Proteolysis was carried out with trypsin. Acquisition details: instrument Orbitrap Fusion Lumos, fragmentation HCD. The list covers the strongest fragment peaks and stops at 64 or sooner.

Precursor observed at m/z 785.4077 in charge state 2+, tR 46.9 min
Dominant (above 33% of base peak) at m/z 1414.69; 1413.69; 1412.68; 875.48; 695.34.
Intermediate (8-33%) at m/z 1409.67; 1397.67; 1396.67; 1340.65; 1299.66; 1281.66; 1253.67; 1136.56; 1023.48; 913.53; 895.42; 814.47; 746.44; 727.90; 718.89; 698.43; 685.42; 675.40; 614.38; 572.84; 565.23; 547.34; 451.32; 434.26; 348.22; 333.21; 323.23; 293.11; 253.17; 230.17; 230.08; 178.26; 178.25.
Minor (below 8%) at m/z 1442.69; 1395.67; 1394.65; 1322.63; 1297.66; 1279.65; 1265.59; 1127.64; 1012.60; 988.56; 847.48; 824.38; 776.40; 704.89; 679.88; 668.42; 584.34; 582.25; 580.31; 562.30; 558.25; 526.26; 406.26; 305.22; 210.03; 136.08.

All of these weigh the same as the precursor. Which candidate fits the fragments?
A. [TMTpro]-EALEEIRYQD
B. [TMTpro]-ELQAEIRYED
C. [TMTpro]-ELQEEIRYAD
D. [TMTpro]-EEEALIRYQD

Chosen: B ([TMTpro]-ELQAEIRYED). In terms of matched b and y ions, the counts are 3 for A, 13 for B, 7 for C and 3 for D.

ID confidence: high, 99%
Identified fragments: y4+ 582.25 | y5+ 695.34 | y6+ 824.38 | y7+ 895.42 | y8+ 1023.48 | y9+ 1136.56 | b1+ 434.26 | b2+ 547.34 | b3+ 675.40 | b4+ 746.44 | b5+ 875.48 | b7++ 572.84 | b9++ 718.89 | y4-NH3+ 565.23 | b7-NH3+ 1127.64 | a1+ 406.26 | a5+ 847.48 | p-H2O++ 776.40 | EIRY internal 562.30 | immonium Y 136.08 | whole tag 305.22